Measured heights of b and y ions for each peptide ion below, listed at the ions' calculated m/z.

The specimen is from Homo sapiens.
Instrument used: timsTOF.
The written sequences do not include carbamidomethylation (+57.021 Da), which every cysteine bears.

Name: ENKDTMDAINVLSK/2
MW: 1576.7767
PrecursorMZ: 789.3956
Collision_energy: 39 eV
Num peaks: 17
234.145 44 y2
347.229 55 y3
446.297 78 y4
487.215 63 b4
560.340 55 y5
588.262 45 b5
673.424 46 y6
719.303 44 b6
744.461 31 y7
834.330 19 b7
859.488 100 y8
905.367 25 b8
990.529 48 y9
1018.451 77 b9
1091.577 70 y10
1132.494 83 b10
1206.604 42 y11

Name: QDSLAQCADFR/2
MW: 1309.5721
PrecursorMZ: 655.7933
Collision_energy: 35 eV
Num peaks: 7
322.187 100 y2
444.209 75 b4
668.282 31 y5
796.341 21 y6
867.378 52 y7
980.462 42 y8
1067.494 41 y9

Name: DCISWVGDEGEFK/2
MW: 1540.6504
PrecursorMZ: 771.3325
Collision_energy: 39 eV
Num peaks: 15
276.065 77 b2
294.181 67 y2
389.149 30 b3
423.224 100 y3
476.181 67 b4
480.245 68 y4
609.288 62 y5
662.260 50 b5
724.315 28 y6
761.329 43 b6
781.336 77 y7
880.405 41 y8
1066.484 7 y9
1153.516 29 y10
1266.600 21 y11

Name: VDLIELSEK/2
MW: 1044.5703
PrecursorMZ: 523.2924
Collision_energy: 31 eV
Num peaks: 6
363.187 65 y3
476.271 65 y4
605.314 100 y5
718.398 66 y6
831.482 76 y7
946.509 42 y8

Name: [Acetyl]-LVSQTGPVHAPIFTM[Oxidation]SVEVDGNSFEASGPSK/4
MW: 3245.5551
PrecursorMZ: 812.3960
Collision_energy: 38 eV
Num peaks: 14
331.198 44 y3
388.219 93 y4
411.703 27 y8(2+)
475.251 83 y5
512.241 44 y10(2+)
546.288 100 y6
628.330 58 b6
675.331 96 y7
805.371 85 y16(2+)
819.421 33 b15(2+)
822.399 22 y8
909.431 64 y9
961.510 7 b9
1294.591 33 y13

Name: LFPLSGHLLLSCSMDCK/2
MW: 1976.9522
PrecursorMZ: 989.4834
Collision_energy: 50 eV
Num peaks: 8
422.170 33 y3
800.274 82 y6
887.306 100 y7
978.577 29 b9
1000.390 54 y8
1091.661 26 b10
1113.474 30 y9
1338.724 97 b12

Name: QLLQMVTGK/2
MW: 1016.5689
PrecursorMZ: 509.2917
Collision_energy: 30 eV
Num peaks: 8
204.134 80 y2
305.182 98 y3
355.234 75 b3
404.250 72 y4
535.291 50 y5
663.349 20 y6
713.401 14 b6
776.433 100 y7

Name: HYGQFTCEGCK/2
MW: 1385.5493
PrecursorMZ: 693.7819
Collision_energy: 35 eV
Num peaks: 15
301.130 92 b2
307.143 31 y2
364.165 40 y3
486.210 87 b4
493.208 39 y4
633.278 60 b5
653.238 25 y5
734.326 91 b6
754.286 100 y6
901.354 8 y7
1023.399 23 b8
1029.413 9 y8
1086.434 56 y9
1240.451 10 b10
1249.498 79 y10